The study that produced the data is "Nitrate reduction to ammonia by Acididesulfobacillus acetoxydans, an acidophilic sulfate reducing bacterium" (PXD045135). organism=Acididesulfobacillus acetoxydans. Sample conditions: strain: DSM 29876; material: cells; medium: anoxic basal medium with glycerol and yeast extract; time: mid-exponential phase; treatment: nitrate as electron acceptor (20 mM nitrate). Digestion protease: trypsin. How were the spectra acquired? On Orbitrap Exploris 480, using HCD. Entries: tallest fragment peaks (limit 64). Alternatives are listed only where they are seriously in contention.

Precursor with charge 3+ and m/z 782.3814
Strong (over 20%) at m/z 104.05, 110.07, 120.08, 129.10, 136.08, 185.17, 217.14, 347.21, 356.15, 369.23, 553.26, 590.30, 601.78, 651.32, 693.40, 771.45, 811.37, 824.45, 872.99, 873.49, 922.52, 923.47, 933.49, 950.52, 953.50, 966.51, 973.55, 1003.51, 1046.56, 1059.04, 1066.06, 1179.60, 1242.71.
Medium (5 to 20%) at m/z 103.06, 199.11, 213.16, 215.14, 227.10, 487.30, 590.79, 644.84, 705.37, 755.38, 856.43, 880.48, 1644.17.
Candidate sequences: {"MLGPNITEFYPEEMPNLPPR": 0.90}
Elemental formula: C106H161N25O31S2 | Monoisotopic mass: 2344.1232 Da | Error: -0.3 ppm | Share of listed intensity explained: 38% | Backbone bonds with an ion: 7 of 19 | Measured neutral mass: 2344.122 Da | Residues the ladder does not order: M1-E8, P11-E12, P15-L17, P18-R20
Peak identities: imm(M) 104.05; imm(F) 120.08; imm(Y) 136.08; a2 217.14; y6++ 347.21; internal PEE 356.15; y3 369.23; y10++ 590.30; y6 693.40; y7 824.45; b8 856.43; y8 953.50; b9 1003.51; y10 1179.60